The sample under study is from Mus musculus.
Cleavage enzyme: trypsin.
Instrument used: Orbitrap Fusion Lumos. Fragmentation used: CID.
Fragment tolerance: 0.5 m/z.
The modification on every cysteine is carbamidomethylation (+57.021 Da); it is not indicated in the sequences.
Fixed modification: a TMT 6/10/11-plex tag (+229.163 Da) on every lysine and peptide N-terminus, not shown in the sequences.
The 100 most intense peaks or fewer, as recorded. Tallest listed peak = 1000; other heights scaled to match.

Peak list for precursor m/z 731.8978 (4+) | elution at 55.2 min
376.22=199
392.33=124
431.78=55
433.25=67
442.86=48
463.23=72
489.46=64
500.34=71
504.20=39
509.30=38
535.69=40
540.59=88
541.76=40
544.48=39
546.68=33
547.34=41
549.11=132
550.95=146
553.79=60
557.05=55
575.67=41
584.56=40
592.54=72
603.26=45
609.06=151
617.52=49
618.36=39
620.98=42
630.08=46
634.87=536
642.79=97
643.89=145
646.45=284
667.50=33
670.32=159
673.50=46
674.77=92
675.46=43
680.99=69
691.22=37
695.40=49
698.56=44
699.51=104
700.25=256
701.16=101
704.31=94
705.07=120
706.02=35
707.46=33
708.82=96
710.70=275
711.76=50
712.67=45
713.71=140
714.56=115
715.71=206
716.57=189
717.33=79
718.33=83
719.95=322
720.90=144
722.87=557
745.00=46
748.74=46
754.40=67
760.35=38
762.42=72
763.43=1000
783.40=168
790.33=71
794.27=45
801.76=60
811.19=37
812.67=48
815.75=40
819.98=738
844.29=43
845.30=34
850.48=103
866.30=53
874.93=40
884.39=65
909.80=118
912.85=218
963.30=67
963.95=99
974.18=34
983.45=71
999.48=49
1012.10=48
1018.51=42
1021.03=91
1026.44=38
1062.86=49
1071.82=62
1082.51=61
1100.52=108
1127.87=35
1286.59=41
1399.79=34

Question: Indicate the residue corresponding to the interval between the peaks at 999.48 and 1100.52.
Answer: The gap amounts to 101.04; the matching residue is threonine (T) at residue mass 101.05.

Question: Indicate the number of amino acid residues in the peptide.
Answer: 20 residues long.

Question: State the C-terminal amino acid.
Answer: K (lysine).

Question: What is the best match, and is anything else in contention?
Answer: GGNVLITDTWISM[Oxidation]GQEDEKK (confidence 99%)

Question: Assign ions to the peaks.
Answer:
763.43,y9^2
819.98,y10^2
634.87,b10-H2O^2
719.95,y8^2
646.45,y7^2
700.25,b11^2
912.85,y11^2
376.22,y1
783.40,b6
670.32,b5
550.95,b9^2
643.89,b10^2
392.33,b6^2
909.80,b15^2
1100.52,b9
963.95,y12^2
642.79,y12^3
1021.03,y13^2
884.39,b7
1082.51,b9-H2O
999.48,b8
1286.59,b10
1399.79,b11

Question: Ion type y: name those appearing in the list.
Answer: y1, y7, y8, y9, y10, y11, y12 and y13.

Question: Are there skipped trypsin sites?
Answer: Uncut after K19; total 1.

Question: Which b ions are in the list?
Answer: b5, b6, b7, b8, b9, b10, b11 and b15.

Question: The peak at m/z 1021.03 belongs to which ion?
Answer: m/z 1021.03 = y13^2; the last 13 residues (DTWISMGQEDEKK), charge 2+.